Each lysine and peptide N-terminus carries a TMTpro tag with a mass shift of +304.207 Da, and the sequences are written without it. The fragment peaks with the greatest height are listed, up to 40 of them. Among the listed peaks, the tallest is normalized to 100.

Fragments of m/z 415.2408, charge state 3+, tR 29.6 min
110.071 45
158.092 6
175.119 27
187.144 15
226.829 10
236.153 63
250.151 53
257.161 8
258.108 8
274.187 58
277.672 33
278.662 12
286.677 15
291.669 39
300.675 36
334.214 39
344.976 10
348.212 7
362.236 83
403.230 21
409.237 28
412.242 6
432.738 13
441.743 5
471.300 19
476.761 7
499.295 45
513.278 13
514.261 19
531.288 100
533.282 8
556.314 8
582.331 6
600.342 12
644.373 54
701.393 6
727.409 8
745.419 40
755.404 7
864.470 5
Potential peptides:
1. GHTIQEVR	0.99
PTMs: only the fixed ones; Elemental formula: C47[13C]7H91N15[15N]2O16; Theoretical neutral mass: 1242.7005 Da; Explained intensity: 77%; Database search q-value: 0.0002; Residues the ladder does not order: none
Fragment annotation: y(4) at 531.288; b(1) at 362.236; y(2) at 274.187; y(5) at 644.373; b(2)^2 at 250.151; imm H at 110.071; b(2) at 499.295; y(6) at 745.419; b(3)-18^2 at 291.669; b(3)^2 at 300.675; precursor-18^3 at 409.237; y(1) at 175.119; y(3) at 403.230; y(4)-17 at 514.261; a(2) at 471.300; y(7)-18^2 at 432.738; y(4)-18 at 513.278; b(3) at 600.342; y(2)-17 at 257.161; y(6)-18 at 727.409; int QE at 258.108; b(4)-18^2 at 348.212; b(6)-18^2 at 476.761; b(3)-18 at 582.331; y(1)-17 at 158.092; b(5)-18^2 at 412.242; y(7)-18 at 864.470; y(7)^2 at 441.743

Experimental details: Protease for the digest: trypsin. The mass spectrometer was Orbitrap Fusion Lumos.